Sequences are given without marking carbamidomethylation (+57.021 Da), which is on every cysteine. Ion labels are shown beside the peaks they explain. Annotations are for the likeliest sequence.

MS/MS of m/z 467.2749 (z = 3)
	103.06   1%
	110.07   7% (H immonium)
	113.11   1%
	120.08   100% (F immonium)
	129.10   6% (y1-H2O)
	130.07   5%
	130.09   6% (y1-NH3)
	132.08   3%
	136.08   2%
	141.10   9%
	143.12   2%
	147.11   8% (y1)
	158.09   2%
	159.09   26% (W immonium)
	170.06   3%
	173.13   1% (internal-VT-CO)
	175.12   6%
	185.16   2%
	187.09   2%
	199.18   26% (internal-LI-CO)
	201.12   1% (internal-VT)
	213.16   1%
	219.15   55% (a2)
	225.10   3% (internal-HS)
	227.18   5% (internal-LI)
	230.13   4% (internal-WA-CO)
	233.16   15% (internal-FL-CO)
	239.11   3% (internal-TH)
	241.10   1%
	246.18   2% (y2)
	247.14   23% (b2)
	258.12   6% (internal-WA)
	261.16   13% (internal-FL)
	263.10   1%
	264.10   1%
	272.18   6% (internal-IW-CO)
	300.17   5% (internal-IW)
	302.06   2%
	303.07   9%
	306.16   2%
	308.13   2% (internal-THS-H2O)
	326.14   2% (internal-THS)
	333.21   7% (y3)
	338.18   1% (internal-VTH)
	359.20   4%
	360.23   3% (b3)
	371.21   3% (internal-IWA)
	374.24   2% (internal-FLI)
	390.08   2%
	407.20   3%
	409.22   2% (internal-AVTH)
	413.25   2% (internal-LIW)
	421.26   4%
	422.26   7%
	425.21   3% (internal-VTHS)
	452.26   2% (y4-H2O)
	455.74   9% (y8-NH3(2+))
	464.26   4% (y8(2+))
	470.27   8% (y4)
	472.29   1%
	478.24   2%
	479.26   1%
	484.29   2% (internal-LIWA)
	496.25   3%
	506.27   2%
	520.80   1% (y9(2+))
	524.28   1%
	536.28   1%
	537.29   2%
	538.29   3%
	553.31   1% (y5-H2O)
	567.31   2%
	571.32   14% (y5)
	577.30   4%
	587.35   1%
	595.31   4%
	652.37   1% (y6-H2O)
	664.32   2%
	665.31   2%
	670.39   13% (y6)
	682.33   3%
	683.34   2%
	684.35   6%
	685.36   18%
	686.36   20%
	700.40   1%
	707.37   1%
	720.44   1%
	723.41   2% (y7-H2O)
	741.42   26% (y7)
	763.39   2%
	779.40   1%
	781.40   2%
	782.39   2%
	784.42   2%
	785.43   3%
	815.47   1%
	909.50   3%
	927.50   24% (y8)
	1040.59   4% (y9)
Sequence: VFLIWAVTHSVK (0.99)
PTMs: none | Molecular formula: C69H106N16O15 | Error: +0.4 ppm | Matched intensity: 72% | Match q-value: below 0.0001 | From protein: Very-long-chain (3R)-3-hydroxyacyl-CoA dehydratase 2 (HACD2, Q6Y1H2) | Position in protein: 115-126 | Protein's organism: Homo sapiens | Order taken from the database: V1-F2

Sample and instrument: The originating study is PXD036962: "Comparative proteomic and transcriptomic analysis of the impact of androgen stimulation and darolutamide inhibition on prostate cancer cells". Biological source: Homo sapiens. Sample details: strain: VCaP; material: prostate cancer cell line. The peptides result from digestion with trypsin. Fragmentation: HCD; instrument: Q Exactive Plus.